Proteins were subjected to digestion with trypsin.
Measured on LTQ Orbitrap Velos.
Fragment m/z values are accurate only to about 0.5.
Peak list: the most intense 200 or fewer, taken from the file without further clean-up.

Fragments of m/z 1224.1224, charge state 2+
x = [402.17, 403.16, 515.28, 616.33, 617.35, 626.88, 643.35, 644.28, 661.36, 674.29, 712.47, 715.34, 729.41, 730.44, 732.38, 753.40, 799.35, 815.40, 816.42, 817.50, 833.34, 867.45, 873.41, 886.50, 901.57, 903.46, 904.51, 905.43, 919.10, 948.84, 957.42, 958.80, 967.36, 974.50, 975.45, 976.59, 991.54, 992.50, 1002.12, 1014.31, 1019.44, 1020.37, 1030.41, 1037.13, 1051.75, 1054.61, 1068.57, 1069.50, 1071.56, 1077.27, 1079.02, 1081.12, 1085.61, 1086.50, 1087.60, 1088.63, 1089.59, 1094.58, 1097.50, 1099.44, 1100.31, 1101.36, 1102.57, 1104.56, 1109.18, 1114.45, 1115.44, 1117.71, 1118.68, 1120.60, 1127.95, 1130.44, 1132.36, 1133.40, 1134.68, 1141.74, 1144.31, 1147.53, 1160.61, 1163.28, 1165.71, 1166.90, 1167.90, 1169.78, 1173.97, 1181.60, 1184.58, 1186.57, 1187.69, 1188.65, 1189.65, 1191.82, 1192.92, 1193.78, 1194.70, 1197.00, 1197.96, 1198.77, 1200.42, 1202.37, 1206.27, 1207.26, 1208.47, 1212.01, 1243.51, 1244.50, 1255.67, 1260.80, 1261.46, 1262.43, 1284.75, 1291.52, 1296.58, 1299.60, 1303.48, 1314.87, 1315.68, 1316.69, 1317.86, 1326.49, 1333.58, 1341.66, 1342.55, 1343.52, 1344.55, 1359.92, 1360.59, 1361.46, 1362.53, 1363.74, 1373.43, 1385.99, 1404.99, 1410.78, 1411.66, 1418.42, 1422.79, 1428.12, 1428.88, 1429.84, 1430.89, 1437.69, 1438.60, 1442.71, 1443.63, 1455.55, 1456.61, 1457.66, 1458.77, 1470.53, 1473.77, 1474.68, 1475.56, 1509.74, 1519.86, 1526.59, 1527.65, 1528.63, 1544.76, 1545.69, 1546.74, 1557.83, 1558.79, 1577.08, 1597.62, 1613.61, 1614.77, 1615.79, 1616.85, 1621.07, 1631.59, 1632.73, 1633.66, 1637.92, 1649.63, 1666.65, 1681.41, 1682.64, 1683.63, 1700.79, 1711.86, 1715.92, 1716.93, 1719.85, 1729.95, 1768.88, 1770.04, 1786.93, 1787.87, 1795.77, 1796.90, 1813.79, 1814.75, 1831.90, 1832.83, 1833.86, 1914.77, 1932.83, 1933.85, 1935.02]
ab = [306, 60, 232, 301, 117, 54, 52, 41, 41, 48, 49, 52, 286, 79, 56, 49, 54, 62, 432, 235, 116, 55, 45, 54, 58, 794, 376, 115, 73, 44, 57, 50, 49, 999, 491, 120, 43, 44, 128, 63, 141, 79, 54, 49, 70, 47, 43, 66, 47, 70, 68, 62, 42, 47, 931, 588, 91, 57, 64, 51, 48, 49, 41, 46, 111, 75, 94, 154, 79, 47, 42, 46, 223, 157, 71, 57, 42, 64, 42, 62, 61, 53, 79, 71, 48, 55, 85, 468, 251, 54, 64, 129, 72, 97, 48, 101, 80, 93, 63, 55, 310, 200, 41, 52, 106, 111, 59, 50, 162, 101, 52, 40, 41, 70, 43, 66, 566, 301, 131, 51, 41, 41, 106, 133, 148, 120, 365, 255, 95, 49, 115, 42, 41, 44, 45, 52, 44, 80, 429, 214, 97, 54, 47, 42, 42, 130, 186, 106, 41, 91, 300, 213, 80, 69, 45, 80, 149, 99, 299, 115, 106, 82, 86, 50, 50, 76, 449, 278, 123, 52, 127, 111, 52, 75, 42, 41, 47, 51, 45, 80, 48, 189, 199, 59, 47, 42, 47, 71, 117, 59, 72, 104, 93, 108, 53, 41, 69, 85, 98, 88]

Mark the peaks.
mz,ion
402.17,y_3
403.16,y_3 13C
515.28,y_4
616.33,y_5
617.35,y_5 13C
729.41,y_6
730.44,y_6 13C
732.38,b_7
816.42,y_7
817.50,y_7 13C
833.34,b_8
903.46,y_8
904.51,y_8 13C
974.50,y_9
975.45,y_9 13C
1019.44,b_10
1020.37,b_10 13C
1087.60,y_10
1088.63,y_10 13C
1114.45,b_11-H2O
1115.44,b_11-NH3
1117.71,y_21^2
1132.36,b_11
1133.40,b_11 13C
1186.57,y_11
1187.69,y_11 13C
1243.51,b_12-H2O
1244.50,b_12-NH3
1261.46,b_12
1262.43,b_12 13C
1315.68,y_12
1316.69,y_12 13C
1342.55,b_13-H2O
1343.52,b_13-NH3
1360.59,b_13
1361.46,b_13 13C
1410.78,y_13-H2O
1428.88,y_13
1429.84,y_13 13C
1455.55,b_14-H2O
1456.61,b_14-NH3
1457.66,b_14-NH3 13C
1473.77,b_14
1474.68,b_14 13C
1526.59,b_15-H2O
1527.65,b_15-NH3
1528.63,b_15-NH3 13C
1544.76,b_15
1545.69,b_15 13C
1557.83,y_14
1558.79,y_14 13C
1613.61,b_16-H2O
1614.77,y_15
1615.79,y_15 13C
1631.59,b_16
1632.73,b_16 13C
1700.79,b_17-H2O
1715.92,y_16
1716.93,y_16 13C
1768.88,y_17-H2O
1770.04,y_17-H2O 13C
1786.93,y_17
1813.79,b_18-H2O
1831.90,b_18
1832.83,b_18 13C
1914.77,b_19-H2O
1932.83,b_19
1933.85,b_19 13C

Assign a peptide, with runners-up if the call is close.
  NVNADM(+15.99)ATGEIEVLASSLTIINR [almost certain, 99%]

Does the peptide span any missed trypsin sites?
Zero missed sites.

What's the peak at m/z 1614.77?
Ion y_15 is the peak at m/z 1614.77: the last 15 residues (GEIEVLASSLTIINR), charge 1+.

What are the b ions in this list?
b7, b8, b10, b11, b12, b13, b14, b15, b16, b18 and b19.

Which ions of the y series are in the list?
y3, y4, y5, y6, y7, y8, y9, y10, y11, y12, y13, y14, y15, y16, y17 and y21.